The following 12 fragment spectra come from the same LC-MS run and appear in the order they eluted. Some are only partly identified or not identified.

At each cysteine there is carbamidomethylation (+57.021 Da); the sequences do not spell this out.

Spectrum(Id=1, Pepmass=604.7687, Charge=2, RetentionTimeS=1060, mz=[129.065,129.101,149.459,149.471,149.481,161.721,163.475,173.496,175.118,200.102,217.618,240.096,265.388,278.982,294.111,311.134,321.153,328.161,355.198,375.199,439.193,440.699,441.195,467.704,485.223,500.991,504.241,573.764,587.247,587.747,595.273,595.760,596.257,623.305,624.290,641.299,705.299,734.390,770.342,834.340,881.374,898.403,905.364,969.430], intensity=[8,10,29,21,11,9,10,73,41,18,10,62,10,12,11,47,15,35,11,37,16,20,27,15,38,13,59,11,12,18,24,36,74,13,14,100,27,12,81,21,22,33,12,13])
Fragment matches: 175.12 [y1], 375.20 [y3], 504.24 [y4], 641.30 [y5], 321.15 [y5^2], 770.34 [y6], 898.40 [y7], 969.43 [y8], 485.22 [y8^2], 240.10 [b2], 311.13 [b3], 439.19 [b4], 705.30 [b6], 834.34 [b7], 905.36 [b8], 881.37 [y7-NH3], 440.70 [y7-H2O^2], 441.20 [y7-NH3^2], 294.11 [b3-NH3], 595.76 [prec-H2O^2], 596.26 [prec-NH3^2], 200.10 [internal QA], 328.16 [internal QAQ]
Peptide call: [Gln->pyro-Glu]-QQAQEHEAER (prob. 99%)
Cleavages seen: 8 of 9

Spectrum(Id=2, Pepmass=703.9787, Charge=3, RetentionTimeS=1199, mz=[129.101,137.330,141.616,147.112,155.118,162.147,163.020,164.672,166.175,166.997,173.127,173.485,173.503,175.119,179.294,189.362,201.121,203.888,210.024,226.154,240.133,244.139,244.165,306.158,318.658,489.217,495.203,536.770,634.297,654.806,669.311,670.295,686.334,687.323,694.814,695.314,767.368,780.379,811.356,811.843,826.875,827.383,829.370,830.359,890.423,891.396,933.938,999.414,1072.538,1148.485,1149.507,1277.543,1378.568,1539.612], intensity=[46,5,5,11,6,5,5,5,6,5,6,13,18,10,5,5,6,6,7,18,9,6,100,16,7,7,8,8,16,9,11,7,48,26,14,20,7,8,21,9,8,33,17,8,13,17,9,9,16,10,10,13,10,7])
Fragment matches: 147.11 [y1], 244.17 [y2], 1072.54 [y10], 536.77 [y10^2], 811.36 [y15^2], 201.12 [b2], 489.22 [b4], 129.10 [y1-H2O], 226.15 [y2-H2O], 173.13 [a2]
Peptide call: LSQCSCSTNPSSGQEKDPK (prob. 90%)
Cleavages seen: 5 of 18

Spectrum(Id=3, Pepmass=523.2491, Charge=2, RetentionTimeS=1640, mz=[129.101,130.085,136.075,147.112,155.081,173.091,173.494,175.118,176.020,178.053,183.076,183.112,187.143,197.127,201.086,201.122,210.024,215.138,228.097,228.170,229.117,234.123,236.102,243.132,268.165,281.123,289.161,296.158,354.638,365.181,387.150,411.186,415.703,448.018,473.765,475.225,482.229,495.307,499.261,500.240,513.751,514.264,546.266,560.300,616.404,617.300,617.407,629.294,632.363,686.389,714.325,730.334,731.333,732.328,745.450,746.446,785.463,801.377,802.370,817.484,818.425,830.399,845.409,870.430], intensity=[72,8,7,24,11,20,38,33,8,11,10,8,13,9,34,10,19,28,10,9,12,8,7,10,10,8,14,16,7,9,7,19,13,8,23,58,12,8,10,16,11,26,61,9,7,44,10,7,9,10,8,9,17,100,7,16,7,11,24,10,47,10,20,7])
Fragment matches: 175.12 [y1], 289.16 [y3], 475.23 [y5], 546.27 [y6], 617.30 [y7], 732.33 [y8], 845.41 [y9], 201.09 [b2], 500.24 [b5], 714.33 [y8-H2O], 183.08 [b2-H2O], 296.16 [b3-H2O], 411.19 [b4-H2O], 482.23 [b5-H2O], 173.09 [a2], 201.12 [internal ID-CO], 229.12 [internal ID]
Peptide call: EAIDAAGEGGR (prob. 99%)
Cleavages seen: 7 of 10

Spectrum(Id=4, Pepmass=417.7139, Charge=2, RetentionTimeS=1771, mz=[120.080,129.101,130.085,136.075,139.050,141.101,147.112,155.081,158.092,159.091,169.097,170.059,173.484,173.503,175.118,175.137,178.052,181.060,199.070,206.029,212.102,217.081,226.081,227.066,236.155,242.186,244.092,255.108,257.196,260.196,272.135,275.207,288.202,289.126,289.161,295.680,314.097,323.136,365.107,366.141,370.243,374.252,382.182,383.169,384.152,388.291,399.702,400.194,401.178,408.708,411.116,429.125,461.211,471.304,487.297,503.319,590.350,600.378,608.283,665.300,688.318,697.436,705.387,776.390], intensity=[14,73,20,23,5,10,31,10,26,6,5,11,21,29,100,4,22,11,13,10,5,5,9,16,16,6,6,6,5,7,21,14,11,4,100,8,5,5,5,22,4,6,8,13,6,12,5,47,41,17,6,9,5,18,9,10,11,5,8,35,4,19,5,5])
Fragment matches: 147.11 [y1], 275.21 [y2], 388.29 [y3], 503.32 [y4], 217.08 [b2], 688.32 [b6], 129.10 [y1-H2O], 130.09 [y1-NH3], 257.20 [y2-H2O], 199.07 [b2-H2O], 314.10 [b3-H2O], 429.13 [b4-H2O], 408.71 [prec-H2O^2]
Peptide call: ESDDLKK (prob. 90%)
Cleavages seen: 5 of 6

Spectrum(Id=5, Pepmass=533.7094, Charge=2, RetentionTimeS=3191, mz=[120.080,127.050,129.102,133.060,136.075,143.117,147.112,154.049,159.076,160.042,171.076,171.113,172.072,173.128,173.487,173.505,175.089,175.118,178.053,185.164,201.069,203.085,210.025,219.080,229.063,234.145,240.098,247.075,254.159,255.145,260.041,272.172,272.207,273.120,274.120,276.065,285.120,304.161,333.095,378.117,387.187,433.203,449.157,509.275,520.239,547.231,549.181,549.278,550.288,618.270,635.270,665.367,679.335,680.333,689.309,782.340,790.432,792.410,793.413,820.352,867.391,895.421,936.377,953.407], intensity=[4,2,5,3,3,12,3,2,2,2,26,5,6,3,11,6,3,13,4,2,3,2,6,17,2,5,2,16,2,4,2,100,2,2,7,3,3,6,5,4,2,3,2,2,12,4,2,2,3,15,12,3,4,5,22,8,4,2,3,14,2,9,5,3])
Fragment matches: 175.12 [y1], 304.16 [y2], 520.24 [y4], 635.27 [y5], 820.35 [y7], 247.08 [b2], 229.06 [b2-H2O], 219.08 [a2]
Peptide call: [Acetyl]-M[Oxidation]GQGDESER (prob. 98%)
Cleavages seen: 5 of 8

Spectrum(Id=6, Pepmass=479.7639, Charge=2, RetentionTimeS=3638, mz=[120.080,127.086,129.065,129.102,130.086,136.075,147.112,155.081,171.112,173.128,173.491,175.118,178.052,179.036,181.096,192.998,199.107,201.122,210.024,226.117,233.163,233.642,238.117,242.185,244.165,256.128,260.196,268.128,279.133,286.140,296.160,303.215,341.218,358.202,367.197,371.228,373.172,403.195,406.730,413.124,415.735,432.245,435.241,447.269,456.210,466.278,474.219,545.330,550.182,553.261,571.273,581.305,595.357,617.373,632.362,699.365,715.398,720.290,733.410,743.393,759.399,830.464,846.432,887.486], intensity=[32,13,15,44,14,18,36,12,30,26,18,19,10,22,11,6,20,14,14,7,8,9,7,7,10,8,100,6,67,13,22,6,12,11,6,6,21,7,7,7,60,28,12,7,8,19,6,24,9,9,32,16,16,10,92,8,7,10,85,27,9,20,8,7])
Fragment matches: 147.11 [y1], 260.20 [y2], 432.25 [y4], 545.33 [y5], 632.36 [y6], 733.41 [y7], 830.46 [y8], 415.74 [y8^2], 887.49 [y9], 129.07 [b2], 226.12 [b3], 129.10 [y1-H2O], 130.09 [y1-NH3], 242.19 [y2-H2O], 358.20 [y3-NH3], 715.40 [y7-H2O], 406.73 [y8-H2O^2], 435.24 [y9-H2O^2], 127.09 [internal GP-CO], 155.08 [internal GP], 171.11 [internal LG], 173.13 [internal SL-CO], 181.10 [internal PT-H2O], 199.11 [internal PT], 201.12 [internal SL], 238.12 [internal GPT-H2O], 256.13 [internal GPT], 268.13 [internal PTS-H2O], 286.14 [internal PTS], 373.17 [internal SLGD], 571.27 [internal PTSLGD]
Peptide call: AGPTSLGDIK (prob. 99%)
Cleavages seen: 8 of 9

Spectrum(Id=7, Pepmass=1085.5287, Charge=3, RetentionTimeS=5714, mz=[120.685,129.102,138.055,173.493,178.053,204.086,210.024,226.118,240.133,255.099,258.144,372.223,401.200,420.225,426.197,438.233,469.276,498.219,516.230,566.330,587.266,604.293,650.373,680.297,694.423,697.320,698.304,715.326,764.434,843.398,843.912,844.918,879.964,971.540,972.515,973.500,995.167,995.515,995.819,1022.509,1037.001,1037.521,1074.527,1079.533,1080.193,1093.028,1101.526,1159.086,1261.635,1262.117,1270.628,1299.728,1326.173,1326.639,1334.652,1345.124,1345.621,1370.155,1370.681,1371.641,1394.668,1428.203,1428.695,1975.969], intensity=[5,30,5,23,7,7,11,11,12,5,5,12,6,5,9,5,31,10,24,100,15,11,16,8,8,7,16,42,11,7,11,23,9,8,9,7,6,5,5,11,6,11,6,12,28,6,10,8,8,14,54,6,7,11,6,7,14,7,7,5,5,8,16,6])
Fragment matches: 372.22 [y3], 469.28 [y4], 566.33 [y5], 694.42 [y6], 971.54 [y8], 1299.73 [y11], 650.37 [y11^2], 764.43 [y13^2], 1037.00 [y18^2], 1101.53 [y19^2], 1270.63 [y22^2], 1334.65 [y23^2], 1370.16 [y24^2], 401.20 [b3], 516.23 [b4], 587.27 [b5], 715.33 [b6], 1345.12 [b23^2], 129.10 [y1-H2O], 258.14 [y2-NH3], 1093.03 [y19-NH3^2], 1261.64 [y22-H2O^2], 1262.12 [y22-NH3^2], 255.10 [b2-H2O], 498.22 [b4-H2O], 697.32 [b6-H2O], 698.30 [b6-NH3], 1079.53 [prec-H2O^3], 226.12 [internal QP], 420.23 [internal PPPQ], 1345.62 [b23^2 M+1]
Peptide call: [Acetyl]-TEKDAQPQLEEADDDLDSKLNYKPPPQK (prob. 90%)
Cleavages seen: 13 of 27

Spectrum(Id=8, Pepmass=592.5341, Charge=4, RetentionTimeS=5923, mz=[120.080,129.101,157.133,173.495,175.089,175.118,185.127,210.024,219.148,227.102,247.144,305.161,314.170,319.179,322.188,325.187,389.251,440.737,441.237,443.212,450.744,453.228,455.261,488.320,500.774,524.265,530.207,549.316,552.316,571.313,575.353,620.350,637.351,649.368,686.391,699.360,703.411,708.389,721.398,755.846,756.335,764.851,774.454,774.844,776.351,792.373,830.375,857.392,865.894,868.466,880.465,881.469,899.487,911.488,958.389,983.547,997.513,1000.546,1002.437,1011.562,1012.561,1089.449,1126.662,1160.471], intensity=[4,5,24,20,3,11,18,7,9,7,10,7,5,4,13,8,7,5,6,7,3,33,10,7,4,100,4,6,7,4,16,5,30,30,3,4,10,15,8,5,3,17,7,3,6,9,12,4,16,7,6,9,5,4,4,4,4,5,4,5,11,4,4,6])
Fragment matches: 175.12 [y1], 322.19 [y2], 453.23 [y3], 524.27 [y4], 637.35 [y5], 319.18 [y5^2], 708.39 [y6], 185.13 [b2], 314.17 [b3], 443.21 [b4], 571.31 [b5], 911.49 [b8], 764.85 [b14^2], 830.38 [b15^2], 865.89 [b16^2], 305.16 [y2-NH3], 755.85 [b14-H2O^2], 756.34 [b14-NH3^2], 857.39 [b16-NH3^2], 157.13 [a2], 227.10 [internal PE], 120.08 [F immonium]
Peptide call: ALEEKPKDPECSSGMAIAMFR (prob. 99%)
Cleavages seen: 12 of 20
Probably co-isolated: VFVGEEDPEAQSVTLR/3 at m/z 592.63, with 247.14 [b2], 389.25 [y3], 488.32 [y4], 575.35 [y5], 703.41 [y6], 776.35 [b7], 1000.55 [y9], 1002.44 [b9]

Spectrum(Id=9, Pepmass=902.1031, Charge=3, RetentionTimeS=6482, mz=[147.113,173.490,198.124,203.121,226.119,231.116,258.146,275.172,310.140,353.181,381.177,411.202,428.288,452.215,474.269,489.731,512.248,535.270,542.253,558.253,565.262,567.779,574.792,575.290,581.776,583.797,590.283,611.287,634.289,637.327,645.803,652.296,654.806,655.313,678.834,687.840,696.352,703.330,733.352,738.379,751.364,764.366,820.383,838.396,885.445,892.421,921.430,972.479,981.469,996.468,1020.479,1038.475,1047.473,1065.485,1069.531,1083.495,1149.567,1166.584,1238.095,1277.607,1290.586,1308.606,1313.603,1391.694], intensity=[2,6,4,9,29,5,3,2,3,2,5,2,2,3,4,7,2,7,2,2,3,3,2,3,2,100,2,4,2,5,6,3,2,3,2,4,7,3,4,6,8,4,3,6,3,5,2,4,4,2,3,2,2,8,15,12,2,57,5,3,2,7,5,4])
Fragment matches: 147.11 [y1], 275.17 [y2], 474.27 [y4], 637.33 [y5], 738.38 [y6], 885.45 [y7], 972.48 [y8], 1069.53 [y9], 535.27 [y9^2], 1166.58 [y10], 583.80 [y10^2], 1391.69 [y12], 696.35 [y12^2], 231.12 [b2], 611.29 [b6], 981.47 [b10], 1313.60 [b14], 258.15 [y2-NH3], 1149.57 [y10-NH3], 574.79 [y10-H2O^2], 1277.61 [y11-NH3], 687.84 [y12-NH3^2], 203.12 [a2], 198.12 [internal PQ-CO], 226.12 [internal PQ], 310.14 [internal PPD], 381.18 [internal PPDA], 565.26 [internal PPDAPS], 575.29 [y10-H2O^2 M+1]
Peptide call: MVPPDAPSSVSTGSPQPPSFTYAQQK (prob. 99%)
Cleavages seen: 13 of 25

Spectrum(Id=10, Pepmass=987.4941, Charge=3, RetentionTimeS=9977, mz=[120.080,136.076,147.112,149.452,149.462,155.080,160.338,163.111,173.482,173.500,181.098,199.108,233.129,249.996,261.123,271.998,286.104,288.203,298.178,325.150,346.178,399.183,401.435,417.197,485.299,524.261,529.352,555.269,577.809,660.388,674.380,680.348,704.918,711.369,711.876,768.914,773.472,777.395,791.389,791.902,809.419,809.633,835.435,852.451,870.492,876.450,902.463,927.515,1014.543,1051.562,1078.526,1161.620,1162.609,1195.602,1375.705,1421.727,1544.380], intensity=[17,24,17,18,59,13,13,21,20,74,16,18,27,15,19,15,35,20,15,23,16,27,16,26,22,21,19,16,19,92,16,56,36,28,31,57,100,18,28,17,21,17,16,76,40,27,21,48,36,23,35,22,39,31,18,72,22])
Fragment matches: 147.11 [y1], 674.38 [y6], 870.49 [y8], 927.52 [y9], 1014.54 [y10], 1161.62 [y11], 1421.73 [y13], 711.37 [y13^2], 199.11 [b2], 298.18 [b3], 524.26 [b5], 852.45 [b8], 181.10 [b2-H2O], 835.44 [b8-NH3], 120.08 [F immonium], 136.08 [Y immonium], 711.88 [y13^2 M+1]
Peptide call: TPVPETNIPGSTPTM[Oxidation]PYFSGPVADDLIK (prob. 90%)
Cleavages seen: 11 of 27

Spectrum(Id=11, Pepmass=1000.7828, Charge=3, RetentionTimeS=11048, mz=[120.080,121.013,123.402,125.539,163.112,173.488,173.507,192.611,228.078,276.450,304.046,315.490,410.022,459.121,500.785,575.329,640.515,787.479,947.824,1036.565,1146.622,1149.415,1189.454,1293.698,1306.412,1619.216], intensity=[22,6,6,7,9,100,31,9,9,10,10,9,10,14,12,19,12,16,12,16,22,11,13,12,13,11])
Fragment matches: 575.33 [y4], 787.48 [y6], 1146.62 [y9], 1293.70 [y10], 1149.42 [b11], 120.08 [F immonium]
Peptide call: NSSDSNQTEGEGPADMSFFPDLVWTLR (prob. 60%)

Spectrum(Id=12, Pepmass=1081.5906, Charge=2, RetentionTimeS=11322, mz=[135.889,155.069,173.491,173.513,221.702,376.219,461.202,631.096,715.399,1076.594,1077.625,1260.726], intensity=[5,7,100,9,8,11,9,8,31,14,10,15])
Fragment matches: 376.22 [y3], 715.40 [y6], 1076.59 [y9], 1260.73 [y11], 461.20 [b4]
Peptide call: TPDFLQTVAIITFPLETQK (prob. 90%)
Cleavages seen: 5 of 18

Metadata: The sample originates from Mus musculus. Cells lysed in 4% sodium deoxycholate, reduced with DTT, alkylated with iodoacetamide, trypsin digested overnight, SDC removed by TFA precipitation, desalted on Oasis HLB µElution plate; LC-MS/MS on Orbitrap Fusion Lumos. Proteolysis: trypsin. Instrument: Orbitrap Fusion Lumos (fragmentation by HCD).